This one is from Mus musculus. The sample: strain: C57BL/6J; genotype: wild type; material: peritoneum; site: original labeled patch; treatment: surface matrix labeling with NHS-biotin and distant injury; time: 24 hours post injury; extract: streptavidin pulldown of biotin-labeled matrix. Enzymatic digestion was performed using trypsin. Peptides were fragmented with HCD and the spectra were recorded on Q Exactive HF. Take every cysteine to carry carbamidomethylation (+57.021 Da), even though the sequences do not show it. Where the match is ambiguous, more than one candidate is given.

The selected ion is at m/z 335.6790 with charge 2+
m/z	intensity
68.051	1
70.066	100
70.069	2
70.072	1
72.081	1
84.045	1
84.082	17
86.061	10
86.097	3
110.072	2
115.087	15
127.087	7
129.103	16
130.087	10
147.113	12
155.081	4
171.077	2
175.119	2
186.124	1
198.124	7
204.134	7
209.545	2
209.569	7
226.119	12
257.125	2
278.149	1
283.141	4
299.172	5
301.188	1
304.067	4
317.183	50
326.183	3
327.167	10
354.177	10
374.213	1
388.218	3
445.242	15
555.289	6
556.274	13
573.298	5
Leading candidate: GPAGSPGK
Confidence: 80%
Other candidates: PGAGSPGK, probability 15%
The order of two neighbouring residues is in doubt.
Observed mass: 669.343 Da
Matched peaks (first sequence):
147.11	y1
204.13	y2
301.19	y3
388.22	y4
445.24	y5
155.08	b2
226.12	b3
283.14	b4
129.10	y1-H2O
130.09	y1-NH3
186.12	y2-H2O
127.09	a2
198.12	a3
327.17	precursor-NH3 2+
70.07	imm P
84.08	imm K-NH3